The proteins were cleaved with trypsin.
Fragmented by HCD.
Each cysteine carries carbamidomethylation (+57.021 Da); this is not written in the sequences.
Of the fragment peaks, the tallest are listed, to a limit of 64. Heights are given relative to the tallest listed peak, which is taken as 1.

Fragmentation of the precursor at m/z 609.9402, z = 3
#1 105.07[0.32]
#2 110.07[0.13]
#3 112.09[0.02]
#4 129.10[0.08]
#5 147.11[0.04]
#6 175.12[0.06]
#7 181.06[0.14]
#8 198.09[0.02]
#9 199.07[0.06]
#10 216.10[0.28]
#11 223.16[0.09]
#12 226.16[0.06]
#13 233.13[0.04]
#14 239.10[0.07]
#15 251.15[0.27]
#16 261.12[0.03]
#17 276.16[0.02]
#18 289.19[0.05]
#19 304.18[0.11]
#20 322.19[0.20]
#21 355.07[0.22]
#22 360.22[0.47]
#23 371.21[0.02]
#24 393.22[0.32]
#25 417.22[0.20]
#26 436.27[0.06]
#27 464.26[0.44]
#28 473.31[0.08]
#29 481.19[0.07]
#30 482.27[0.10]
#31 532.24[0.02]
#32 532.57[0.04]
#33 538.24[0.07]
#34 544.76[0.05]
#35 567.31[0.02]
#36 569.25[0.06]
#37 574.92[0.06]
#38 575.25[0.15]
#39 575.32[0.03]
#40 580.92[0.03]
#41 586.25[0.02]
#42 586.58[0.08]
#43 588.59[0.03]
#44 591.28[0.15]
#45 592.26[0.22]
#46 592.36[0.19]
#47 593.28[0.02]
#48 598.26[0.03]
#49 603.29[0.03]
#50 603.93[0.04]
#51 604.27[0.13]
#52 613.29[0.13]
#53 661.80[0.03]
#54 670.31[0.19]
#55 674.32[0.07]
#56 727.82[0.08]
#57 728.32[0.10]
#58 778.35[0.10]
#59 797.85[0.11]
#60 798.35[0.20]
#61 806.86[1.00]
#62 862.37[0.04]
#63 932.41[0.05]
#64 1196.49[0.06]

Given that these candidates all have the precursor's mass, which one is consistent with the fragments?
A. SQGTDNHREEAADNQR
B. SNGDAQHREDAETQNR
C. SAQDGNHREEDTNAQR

(A)
Counting the matched b and y ions gives 13 for A, 2 for B and 1 for C.

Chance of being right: 99%
What each peak is: 806.86 (y14^2); 216.10 (b2); 798.35 (y14-NH3^2); 417.22 (y3); 670.31 (y11^2); 613.29 (y10^2); 110.07 (imm(H)); 797.85 (y14-H2O^2); 778.35 (y13^2); 728.32 (y12^2+i); 727.82 (y12^2); 674.32 (y6); 538.24 (y14^3); 199.07 (b2-NH3); 175.12 (y1); 544.76 (y9^2); 932.41 (y8); 603.93 (prec-H2O^3); 862.37 (y15-NH3^2); 603.29 (y5); 580.92 (y15^3); 661.80 (y11-NH3^2); 112.09 (imm(R-NH3)); 532.24 (y4); 198.09 (b2-H2O); 586.25 (y5-NH3)